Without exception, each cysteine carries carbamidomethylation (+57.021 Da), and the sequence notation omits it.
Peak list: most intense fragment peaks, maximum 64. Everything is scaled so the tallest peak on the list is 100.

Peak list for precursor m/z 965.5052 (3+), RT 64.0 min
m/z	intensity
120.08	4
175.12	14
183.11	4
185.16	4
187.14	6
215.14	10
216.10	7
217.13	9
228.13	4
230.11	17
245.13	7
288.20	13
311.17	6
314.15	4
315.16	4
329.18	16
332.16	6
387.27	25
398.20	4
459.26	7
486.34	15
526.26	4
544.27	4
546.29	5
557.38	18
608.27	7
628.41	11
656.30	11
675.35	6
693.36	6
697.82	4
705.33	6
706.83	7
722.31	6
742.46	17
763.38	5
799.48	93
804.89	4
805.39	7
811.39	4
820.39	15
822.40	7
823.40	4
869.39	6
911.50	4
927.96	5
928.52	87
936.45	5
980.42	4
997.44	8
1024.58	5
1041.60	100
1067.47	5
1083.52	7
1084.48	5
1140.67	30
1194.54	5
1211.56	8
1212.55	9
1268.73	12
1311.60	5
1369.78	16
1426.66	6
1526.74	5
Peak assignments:
immonium F: 120.08
y1+: 175.12
a2+: 187.14
b2+: 215.14
int. QS: 216.10
int. PF-CO: 217.13
int. QV: 228.13
int. TQ: 230.11
int. PF: 245.13
y2+: 288.20
int. QVT-H2O: 311.17
int. PFS-H2O: 314.15
int. SQV: 315.16
int. QVT: 329.18
int. PFS: 332.16
y3+: 387.27
b4+: 459.26
y4+: 486.34
b5+: 546.29
y5+: 557.38
int. PFSFE: 608.27
y6+: 628.41
b6-H2O+: 675.35
b6+: 693.36
int. PFSFEN: 722.31
y7+: 742.46
y8+: 799.48
b7+: 822.40
y9-NH3+: 911.50
y9+: 928.52
b8+: 936.45
y10-NH3+: 1024.58
y10+: 1041.60
b9+: 1083.52
y11+: 1140.67
b10-NH3+: 1194.54
b10+: 1211.56
y12+: 1268.73
y13+: 1369.78
b12+: 1426.66
Proposed sequence: LTPFSFENFQSQVTQVIEGNAAVVLR, very strong
PTMs: none | Elemental formula: C131H204N34O40 | Monoisotopic mass: 2893.4974 Da | Bond coverage: 22 of 25

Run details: Biological source: Homo sapiens. The method of fragmentation was HCD.